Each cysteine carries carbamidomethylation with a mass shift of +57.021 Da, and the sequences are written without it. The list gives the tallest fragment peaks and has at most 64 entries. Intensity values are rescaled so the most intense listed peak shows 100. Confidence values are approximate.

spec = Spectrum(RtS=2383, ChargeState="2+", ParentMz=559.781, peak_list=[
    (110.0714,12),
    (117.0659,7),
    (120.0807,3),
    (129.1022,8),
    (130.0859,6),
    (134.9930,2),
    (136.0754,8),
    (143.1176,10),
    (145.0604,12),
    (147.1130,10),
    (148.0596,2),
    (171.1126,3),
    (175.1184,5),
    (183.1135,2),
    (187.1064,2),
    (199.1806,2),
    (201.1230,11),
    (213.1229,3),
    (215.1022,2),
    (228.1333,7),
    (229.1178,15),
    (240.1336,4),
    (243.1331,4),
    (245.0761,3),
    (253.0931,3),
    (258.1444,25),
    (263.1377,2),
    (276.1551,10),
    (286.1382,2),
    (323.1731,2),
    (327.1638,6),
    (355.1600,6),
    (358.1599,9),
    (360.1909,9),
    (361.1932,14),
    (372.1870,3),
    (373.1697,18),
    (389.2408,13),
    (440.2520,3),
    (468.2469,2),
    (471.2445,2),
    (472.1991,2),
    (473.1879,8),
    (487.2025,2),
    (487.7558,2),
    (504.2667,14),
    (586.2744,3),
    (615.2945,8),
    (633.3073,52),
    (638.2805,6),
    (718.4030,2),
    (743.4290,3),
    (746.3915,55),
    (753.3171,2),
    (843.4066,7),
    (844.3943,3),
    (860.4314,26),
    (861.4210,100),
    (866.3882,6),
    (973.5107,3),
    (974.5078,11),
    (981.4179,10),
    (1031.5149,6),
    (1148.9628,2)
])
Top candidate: SGLN[+0.9840]IEDLEK
Estimated probability: 99%
Competing matches: nothing close
Intensity explained: 74% | Bond coverage: 9 of 9 | Organism: Homo sapiens | Precursor neutral mass: 1117.547 Da
Interpreted peaks:
mz,ion
147.11,y1 +K
276.16,y2 +E
389.24,y3 +L
504.27,y4 +D
633.31,y5 +E
746.39,y6 +I
861.42,y7 +N[+0.9840]
974.51,y8 +L
487.76,y8++
1031.51,y9 +G
145.06,b2 +SG
258.14,b3 +L
373.17,b4 +N[+0.9840]
615.29,b6 +IE
843.41,b8 +DL
129.10,y1-H2O
130.09,y1-NH3
844.39,y7-NH3
240.13,b3-H2O
355.16,b4-H2O
468.25,b5-H2O
117.07,a2
143.12,internal-GL-CO
171.11,internal-GL
201.12,internal-LN[+0.9840]-CO
229.12,internal-LN[+0.9840]
243.13,internal-IE
245.08,internal-ED
286.14,internal-GLN[+0.9840]
358.16,internal-N[+0.9840]IE
471.24,internal-LN[+0.9840]IE
473.19,internal-N[+0.9840]IED
487.20,internal-EDLE

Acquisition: Source organism: Homo sapiens. enzyme=trypsin. The method of fragmentation was HCD.